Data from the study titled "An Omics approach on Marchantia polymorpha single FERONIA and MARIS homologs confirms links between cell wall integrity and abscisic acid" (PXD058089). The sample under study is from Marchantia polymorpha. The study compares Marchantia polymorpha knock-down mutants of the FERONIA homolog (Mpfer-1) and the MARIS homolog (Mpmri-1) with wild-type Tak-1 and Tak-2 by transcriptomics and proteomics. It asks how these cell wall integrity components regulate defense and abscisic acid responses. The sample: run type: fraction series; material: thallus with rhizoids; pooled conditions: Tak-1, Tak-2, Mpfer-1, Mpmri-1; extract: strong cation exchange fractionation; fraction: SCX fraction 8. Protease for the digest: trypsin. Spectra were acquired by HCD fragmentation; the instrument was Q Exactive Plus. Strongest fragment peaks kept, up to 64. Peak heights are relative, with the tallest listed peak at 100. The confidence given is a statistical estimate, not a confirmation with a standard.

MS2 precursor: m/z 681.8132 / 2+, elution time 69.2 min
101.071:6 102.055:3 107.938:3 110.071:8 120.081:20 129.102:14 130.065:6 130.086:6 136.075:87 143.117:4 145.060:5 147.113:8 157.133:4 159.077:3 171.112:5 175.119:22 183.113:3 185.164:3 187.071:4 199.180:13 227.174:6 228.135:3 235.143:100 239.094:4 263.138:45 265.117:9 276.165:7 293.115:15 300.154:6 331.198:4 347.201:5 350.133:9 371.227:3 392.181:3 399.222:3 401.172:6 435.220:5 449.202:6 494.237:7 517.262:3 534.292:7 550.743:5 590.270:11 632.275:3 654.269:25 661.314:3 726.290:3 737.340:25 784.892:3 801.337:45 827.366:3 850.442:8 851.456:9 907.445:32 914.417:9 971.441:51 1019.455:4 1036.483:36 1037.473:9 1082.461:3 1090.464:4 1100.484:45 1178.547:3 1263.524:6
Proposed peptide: VYEGLFC(cam)M(ox)ATR
Probability: 99%
Error: +0.8 ppm | Explained intensity: 76% | Bonds covered: 10 of 10 | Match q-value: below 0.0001 | From protein: 26S proteasome regulatory subunit RPN7 (AXG93_2018s1130, A0A176WFP0) | Location: 184-194 | Taxon: Marchantia polymorpha | Measured neutral mass: 1361.612 Da
Ions assigned: 175.12 [y1]; 276.17 [y2]; 347.20 [y3]; 494.24 [y4]; 654.27 [y5]; 801.34 [y6]; 401.17 [y6++]; 914.42 [y7]; 971.44 [y8]; 1100.48 [y9]; 550.74 [y9++]; 632.28 [y10++]; 263.14 [b2]; 392.18 [b3]; 449.20 [b4]; 590.27 [y5-CH4SO]; 737.34 [y6-CH4SO]; 907.45 [y8-CH4SO]; 1036.48 [y9-CH4SO]; 235.14 [a2]; 143.12 [int GL-CO]; 159.08 [int EG-CO]; 171.11 [int GL]; 187.07 [int EG]; 300.15 [int EGL]; 350.13 [int YEG]; 102.06 [imm E]; 120.08 [imm F]; 136.08 [imm Y]